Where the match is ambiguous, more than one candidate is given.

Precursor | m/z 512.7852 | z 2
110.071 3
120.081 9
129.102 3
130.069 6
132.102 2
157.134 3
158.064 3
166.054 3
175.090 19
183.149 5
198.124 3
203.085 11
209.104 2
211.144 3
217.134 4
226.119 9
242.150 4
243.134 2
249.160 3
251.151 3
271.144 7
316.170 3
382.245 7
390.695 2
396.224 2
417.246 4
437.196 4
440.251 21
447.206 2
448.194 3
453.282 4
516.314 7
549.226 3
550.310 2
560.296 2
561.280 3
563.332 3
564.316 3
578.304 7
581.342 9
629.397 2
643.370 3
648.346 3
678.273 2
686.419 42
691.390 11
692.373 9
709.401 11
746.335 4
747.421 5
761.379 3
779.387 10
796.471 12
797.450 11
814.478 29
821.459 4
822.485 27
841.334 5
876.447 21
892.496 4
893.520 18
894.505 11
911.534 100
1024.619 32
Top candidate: MALQQAHLL (99%)
Chemical formula: C45H77N13O12S
Calculated monoisotopic mass: 1023.5535 Da
Precursor mass error: +2.3 ppm
Share of listed intensity explained: 26%
Cleavages seen: 8 of 8
Source protein: Huntingtin (HTT, P42858)
Measured neutral mass: 1023.556 Da
Peak annotations:
132.10 → y1+
382.25 → y3+
453.28 → y4+
581.34 → y5+
709.40 → y6+
822.49 → y7+
893.52 → y8+
203.09 → b2+
316.17 → b3+
390.70 → b7++
564.32 → y5-NH3+
692.37 → y6-NH3+
876.45 → b8-NH3+
175.09 → a2+
110.07 → imm(H)
Probably co-isolated: LPQGIVREL, charge 2, m/z 512.81; its peaks: b2+ 211.14, b4+ 396.22, y3+ 417.25, y4+ 516.31, y5+ 629.40, y6+ 686.42, y7+ 814.48, y8+ 911.53

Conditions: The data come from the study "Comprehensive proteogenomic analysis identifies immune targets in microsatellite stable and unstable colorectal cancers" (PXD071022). The sample under study is from Homo sapiens. Experimental condition: material: primary tumor tissue (rectum); clinical group: rectum adenocarcinoma; extract: HLA class I peptides (W6/32 immunoprecipitation). The samples were not digested with a protease. Run on Orbitrap Ascend.